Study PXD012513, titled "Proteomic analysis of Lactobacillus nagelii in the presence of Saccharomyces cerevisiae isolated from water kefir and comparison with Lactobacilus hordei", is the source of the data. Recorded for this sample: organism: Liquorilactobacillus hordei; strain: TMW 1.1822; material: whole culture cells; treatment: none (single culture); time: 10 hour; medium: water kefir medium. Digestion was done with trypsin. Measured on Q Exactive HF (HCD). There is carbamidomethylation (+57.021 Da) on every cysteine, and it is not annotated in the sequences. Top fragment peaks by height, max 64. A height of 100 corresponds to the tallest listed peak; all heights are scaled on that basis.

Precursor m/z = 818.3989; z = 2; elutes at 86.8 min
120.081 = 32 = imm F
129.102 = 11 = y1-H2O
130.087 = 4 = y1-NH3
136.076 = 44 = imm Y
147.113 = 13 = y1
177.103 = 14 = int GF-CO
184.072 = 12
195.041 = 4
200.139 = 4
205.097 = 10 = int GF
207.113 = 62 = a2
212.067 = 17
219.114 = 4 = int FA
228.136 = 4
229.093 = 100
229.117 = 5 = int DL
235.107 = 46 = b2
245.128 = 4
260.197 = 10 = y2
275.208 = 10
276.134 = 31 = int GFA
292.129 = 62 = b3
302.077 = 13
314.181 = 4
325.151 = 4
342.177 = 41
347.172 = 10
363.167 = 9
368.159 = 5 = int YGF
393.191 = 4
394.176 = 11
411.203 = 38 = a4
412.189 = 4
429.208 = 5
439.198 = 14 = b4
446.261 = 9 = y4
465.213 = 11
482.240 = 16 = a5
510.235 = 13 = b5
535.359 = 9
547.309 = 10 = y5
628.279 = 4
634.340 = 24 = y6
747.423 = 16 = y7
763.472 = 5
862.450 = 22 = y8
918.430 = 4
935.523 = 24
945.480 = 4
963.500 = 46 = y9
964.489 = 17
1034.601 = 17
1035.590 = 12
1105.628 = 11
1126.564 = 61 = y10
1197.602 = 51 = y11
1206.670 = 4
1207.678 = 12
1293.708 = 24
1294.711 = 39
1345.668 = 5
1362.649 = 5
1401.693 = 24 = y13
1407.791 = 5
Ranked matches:
#1 AYGFAYTDLSTGELK	confident
Mods: none; Elemental formula: C75H110N16O25; Share of listed intensity explained: 60%; Bond coverage: 12 of 14; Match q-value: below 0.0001; Protein match: DNA mismatch repair protein MutS (mutS, A0A3Q8CSI7); Location: 139-153; Order not shown by the fragments: A1-Y2, G12-E13
Likely co-fragmented peptide: NNISTAVGDIDFLKK [z=2] - b2 229.093, y2 275.208, b3 342.177, b4 429.208, y4 535.359, y6 763.472, y8 935.523, y10 1105.628, y11 1206.670, y12 1293.708